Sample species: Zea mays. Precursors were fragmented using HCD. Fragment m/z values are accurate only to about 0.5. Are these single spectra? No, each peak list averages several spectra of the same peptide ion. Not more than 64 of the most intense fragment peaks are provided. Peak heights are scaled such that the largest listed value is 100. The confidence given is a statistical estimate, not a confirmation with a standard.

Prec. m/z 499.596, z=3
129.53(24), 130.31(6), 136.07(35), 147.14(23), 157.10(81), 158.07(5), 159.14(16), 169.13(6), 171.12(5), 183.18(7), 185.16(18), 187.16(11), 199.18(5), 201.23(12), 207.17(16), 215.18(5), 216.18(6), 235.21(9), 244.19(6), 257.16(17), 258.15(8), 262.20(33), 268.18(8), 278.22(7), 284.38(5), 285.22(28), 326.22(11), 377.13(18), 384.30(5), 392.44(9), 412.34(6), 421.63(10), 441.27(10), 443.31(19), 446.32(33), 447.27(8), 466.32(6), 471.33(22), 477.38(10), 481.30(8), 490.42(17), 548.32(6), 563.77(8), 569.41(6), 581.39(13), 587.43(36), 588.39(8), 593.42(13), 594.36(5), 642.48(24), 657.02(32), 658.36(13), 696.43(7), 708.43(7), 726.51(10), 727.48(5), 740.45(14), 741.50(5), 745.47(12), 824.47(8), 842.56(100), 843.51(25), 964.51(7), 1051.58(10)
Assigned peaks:
147.14: y1+
157.10: a2+
185.16: b2+
262.20: y2+
377.13: y3+
421.63: y8++
481.30: y9-H2O++
490.42: y9++ or y4+
563.77: y10++
569.41: y5-H2O+
587.43: y5+
588.39: y5+ iso1
657.02: y12++
658.36: y6+
745.47: y7+
824.47: y8-H2O+
842.56: y8+
843.51: y8+ iso1
Proposed sequence: ALSVFHPSAPIDDK - 0.99
Elemental formula: C68H105N17O21; Intensity explained: 47%; Bond coverage: 9 of 13